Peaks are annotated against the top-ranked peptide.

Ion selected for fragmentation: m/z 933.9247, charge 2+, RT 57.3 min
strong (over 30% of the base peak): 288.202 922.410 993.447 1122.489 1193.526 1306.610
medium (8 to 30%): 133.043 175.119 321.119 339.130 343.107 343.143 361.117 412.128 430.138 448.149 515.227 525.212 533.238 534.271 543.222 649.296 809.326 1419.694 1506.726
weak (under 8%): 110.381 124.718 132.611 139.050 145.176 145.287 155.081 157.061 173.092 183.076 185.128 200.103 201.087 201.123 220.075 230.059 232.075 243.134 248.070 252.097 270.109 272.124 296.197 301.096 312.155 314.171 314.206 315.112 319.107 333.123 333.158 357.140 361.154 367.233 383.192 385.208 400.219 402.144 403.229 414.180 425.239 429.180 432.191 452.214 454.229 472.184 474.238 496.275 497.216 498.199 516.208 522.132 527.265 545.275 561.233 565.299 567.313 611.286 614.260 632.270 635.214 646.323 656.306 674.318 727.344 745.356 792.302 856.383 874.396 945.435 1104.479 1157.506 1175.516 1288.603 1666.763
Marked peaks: {"175.119": "y1+", "288.202": "y2+", "403.229": "y3+", "534.271": "y4+", "649.296": "y5+", "809.326": "y6+", "922.410": "y7+", "993.447": "y8+", "1122.489": "y9+", "1193.526": "y10+", "1306.610": "y11+", "1419.694": "y12+", "1506.726": "y13+", "1666.763": "y14+", "201.087": "b2+", "361.117": "b3+", "448.149": "b4+", "561.233": "b5+", "674.318": "b6+", "745.356": "b7+", "874.396": "b8+", "945.435": "b9+", "632.270": "y5-NH3+", "792.302": "y6-NH3+", "1104.479": "y9-H2O+", "1175.516": "y10-H2O+", "1288.603": "y11-H2O+", "183.076": "b2-H2O+", "343.107": "b3-H2O+", "430.138": "b4-H2O+", "543.222": "b5-H2O+", "656.306": "b6-H2O+", "727.344": "b7-H2O+", "856.383": "b8-H2O+", "173.092": "a2+", "333.123": "a3+", "533.238": "a5+", "646.323": "a6+", "185.128": "int LA", "201.123": "int SI", "220.075": "int C[+57.0215]S-CO", "230.059": "int C[+57.0215]S-H2O", "232.075": "int AC[+57.0215]", "248.070": "int C[+57.0215]S", "272.124": "int AEA", "296.197": "int SIL-H2O", "301.096": "int AC[+57.0215]S-H2O", "314.171": "int LAE", "314.206": "int SIL", "319.107": "int AC[+57.0215]S", "343.143": "int C[+57.0215]SI-H2O", "361.154": "int C[+57.0215]SI", "385.208": "int LAEA", "432.191": "int AC[+57.0215]SI", "474.238": "int C[+57.0215]SIL", "522.132": "int C[+57.0215]DMD", "133.043": "imm. C(cam)"}
Proposed peptides: {"EAC[+57.0215]SILAEALC[+57.0215]DMDIR": "firm, 99%"}
Modified residues: carbamidomethylation on C3 and carbamidomethylation on C11
Elemental formula: C75H127N21O28S3
Explained intensity: 81%
Bonds covered: 14 of 15
From protein: Protein phosphatase 1 regulatory subunit 12B (PPP1R12B, O60237)
Position in protein: 264-279
Protein's organism: Homo sapiens
Residues whose order the peaks leave open: E1-A2

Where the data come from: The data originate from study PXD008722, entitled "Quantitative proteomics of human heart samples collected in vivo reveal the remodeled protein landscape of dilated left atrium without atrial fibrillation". Organism(s): Homo sapiens. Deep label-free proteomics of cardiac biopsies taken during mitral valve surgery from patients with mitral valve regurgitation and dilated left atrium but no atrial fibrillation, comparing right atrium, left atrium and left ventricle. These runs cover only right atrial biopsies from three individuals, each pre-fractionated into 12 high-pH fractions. Recorded for this sample: material: right atrium biopsy; clinical group: mitral valve regurgitation; fraction: 1. The protease here was trypsin. Fragmentation: HCD; instrument: Q Exactive.